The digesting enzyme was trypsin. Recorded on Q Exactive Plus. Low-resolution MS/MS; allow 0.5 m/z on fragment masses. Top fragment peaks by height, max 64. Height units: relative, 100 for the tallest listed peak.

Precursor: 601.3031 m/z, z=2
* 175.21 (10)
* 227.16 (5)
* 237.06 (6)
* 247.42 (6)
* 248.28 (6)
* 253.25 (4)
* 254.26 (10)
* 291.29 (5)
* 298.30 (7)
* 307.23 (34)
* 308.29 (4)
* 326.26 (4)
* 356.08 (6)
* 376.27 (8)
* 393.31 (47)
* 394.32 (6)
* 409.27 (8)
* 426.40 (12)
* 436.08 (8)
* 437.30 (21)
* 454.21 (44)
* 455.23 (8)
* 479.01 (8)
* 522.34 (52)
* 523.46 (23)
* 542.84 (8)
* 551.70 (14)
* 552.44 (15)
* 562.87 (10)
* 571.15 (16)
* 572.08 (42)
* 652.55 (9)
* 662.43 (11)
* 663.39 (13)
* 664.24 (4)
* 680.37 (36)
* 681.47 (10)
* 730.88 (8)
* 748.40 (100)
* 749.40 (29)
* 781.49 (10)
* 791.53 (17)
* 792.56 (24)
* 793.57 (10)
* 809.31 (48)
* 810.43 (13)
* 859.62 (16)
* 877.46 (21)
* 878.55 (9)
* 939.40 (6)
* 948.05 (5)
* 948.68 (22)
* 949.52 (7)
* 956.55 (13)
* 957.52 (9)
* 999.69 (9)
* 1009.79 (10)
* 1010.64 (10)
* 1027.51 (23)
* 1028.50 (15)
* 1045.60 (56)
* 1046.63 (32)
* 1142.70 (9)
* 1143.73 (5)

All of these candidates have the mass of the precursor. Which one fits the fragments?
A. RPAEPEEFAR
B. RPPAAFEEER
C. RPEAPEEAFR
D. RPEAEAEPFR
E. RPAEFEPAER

A.

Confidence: almost certain, 99%
Peak labels: 175.21 is y1, 237.06 is b2-NH3, 254.26 is b2, 307.23 is b3-H2O, 326.26 is y5++, 376.27 is y3-NH3, 393.31 is y3, 394.32 is y3 M+1, 437.30 is b4-NH3, 454.21 is b4, 455.23 is b4 M+1, 522.34 is y4, 662.43 is b6-H2O, 663.39 is b6-NH3, 664.24 is b6-NH3 M+1, 680.37 is b6, 681.47 is b6 M+1, 748.40 is y6, 749.40 is y6 M+1, 809.31 is b7, 810.43 is b7 M+1, 877.46 is y7, 878.55 is y7 M+1, 939.40 is b8-NH3, 956.55 is b8, 957.52 is b8 M+1, 1027.51 is b9, 1045.60 is y9, 1046.63 is y9 M+1